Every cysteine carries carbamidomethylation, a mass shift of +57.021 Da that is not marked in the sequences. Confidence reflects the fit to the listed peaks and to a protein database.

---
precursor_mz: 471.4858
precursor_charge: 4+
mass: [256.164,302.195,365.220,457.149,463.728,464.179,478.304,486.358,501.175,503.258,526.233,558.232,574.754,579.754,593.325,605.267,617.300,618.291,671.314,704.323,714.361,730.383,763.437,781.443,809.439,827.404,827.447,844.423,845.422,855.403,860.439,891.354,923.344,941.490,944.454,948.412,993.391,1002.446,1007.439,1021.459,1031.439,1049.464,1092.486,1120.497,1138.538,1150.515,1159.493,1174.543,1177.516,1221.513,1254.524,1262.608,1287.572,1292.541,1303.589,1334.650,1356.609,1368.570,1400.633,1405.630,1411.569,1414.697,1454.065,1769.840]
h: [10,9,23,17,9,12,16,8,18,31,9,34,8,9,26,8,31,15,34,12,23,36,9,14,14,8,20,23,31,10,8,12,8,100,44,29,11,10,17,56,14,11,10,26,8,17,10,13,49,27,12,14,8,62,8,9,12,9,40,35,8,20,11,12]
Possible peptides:
- LAALNPESNTAGLDIFAK + a calcium ion in place of two protons (+37.947 Da) (site open) | 90%
From protein: Chloride intracellular channel protein 1 (CLIC1, O00299); Organism: Homo sapiens
Fragment assignments: 365.220 (y3) | 478.304 (y4) | 593.325 (y5) | 763.437 (y7) | 1303.589 (y12) | 1400.633 (y13) | 1769.840 (y17) | 256.164 (b3) | 948.412 (b9) | 1049.464 (b10) | 1120.497 (b11) | 1177.516 (b12) | 1405.630 (b14) | 1031.439 (b10-H2O) | 1021.459 (a10)

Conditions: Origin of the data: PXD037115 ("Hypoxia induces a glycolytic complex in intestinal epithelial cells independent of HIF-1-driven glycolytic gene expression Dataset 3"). Organism(s): Homo sapiens. The sample: strain: Caco-2; material: cells. Digested with trypsin. Recorded on Q Exactive. The software merged each recognised isotope cluster into one peak at charge 1.